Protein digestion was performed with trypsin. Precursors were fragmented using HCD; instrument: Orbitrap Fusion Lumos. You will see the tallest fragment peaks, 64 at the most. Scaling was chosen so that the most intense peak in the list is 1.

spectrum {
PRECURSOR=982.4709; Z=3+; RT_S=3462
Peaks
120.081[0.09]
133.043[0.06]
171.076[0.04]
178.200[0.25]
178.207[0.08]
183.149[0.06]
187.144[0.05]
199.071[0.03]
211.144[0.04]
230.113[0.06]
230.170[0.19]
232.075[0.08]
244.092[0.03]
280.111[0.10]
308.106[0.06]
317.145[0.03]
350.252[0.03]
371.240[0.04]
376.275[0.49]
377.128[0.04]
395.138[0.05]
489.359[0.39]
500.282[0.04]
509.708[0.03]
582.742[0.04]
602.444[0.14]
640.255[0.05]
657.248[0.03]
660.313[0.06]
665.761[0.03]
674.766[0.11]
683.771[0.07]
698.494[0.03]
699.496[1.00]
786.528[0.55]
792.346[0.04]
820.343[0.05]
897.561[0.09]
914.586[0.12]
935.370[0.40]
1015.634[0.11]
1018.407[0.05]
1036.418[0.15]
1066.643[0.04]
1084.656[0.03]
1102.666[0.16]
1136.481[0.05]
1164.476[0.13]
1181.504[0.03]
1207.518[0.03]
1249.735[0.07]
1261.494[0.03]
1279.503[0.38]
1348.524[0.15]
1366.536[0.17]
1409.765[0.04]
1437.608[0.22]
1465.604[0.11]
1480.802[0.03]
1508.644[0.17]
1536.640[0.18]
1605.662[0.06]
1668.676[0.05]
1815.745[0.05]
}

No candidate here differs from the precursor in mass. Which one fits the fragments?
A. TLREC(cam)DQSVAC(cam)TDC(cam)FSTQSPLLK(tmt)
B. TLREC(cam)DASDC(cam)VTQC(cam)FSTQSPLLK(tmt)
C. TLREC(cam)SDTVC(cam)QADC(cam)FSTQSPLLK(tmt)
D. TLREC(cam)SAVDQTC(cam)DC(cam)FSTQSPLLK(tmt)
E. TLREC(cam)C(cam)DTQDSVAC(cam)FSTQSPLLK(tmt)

E
Matched b and y ions stand at 15 for A, 15 for B, 15 for C, 15 for D and 26 for E.

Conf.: confident, 99%
Matched peaks:
120.081: imm F
133.043: imm C(cam)
183.149: PL-CO internal
187.144: a2
211.144: PL internal
230.113: TQ internal
230.170: tag ion
232.075: AC(cam) internal
244.092: QD internal
280.111: C(cam)F-CO internal
308.106: C(cam)F internal
317.145: STQ internal
350.252: y4++
371.240: b3
376.275: y1
377.128: C(cam)FS-H2O internal
395.138: C(cam)FS internal
489.359: y2
500.282: b4
509.708: b8-H2O++
582.742: b9++
602.444: y3
640.255: b10++
660.313: b5
674.766: b11-H2O++
683.771: b11++
699.496: y4
786.528: y5
792.346: a6
820.343: b6
897.561: y6-NH3
914.586: y6
935.370: b7
1015.634: y7
1018.407: b8-H2O
1036.418: b8
1084.656: y8-H2O
1102.666: y8
1136.481: a9
1164.476: b9
1249.735: y9
1261.494: b10-H2O
1279.503: b10
1348.524: b11-H2O
1366.536: b11
1409.765: y10
1437.608: a12
1465.604: b12
1480.802: y11
1508.644: a13
1536.640: b13